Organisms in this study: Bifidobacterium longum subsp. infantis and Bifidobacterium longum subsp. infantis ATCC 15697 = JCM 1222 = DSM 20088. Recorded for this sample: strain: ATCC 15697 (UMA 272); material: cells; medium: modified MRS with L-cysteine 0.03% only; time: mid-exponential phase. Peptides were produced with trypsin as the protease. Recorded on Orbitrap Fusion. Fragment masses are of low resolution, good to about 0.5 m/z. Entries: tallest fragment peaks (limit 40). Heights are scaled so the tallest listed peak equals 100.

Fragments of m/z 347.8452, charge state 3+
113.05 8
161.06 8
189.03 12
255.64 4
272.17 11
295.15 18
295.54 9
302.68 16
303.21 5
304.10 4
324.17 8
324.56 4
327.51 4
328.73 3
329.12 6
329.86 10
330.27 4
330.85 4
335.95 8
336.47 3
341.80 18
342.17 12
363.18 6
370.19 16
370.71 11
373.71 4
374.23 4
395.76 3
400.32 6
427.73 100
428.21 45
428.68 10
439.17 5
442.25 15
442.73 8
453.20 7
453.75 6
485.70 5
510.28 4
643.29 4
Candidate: ASHVHFTSR
Confidence in the match: almost certain, 99%
Competing matches: none close
Modified residues: none
Calculated monoisotopic mass: 1040.5152 Da
Precursor error: -1.3 ppm
Intensity explained: 20%
Backbone bonds with an ion: 5 of 8
Annotated peaks: 341.80: parent-H2O(3+); 442.25: y7(2+); 189.03: b4-H2O(2+); 295.54: y7(3+); 324.17: y5(2+) or y8(3+); 363.18: y3; 485.70: y8(2+); 373.71: y6(2+); 255.64: y4(2+); 510.28: y4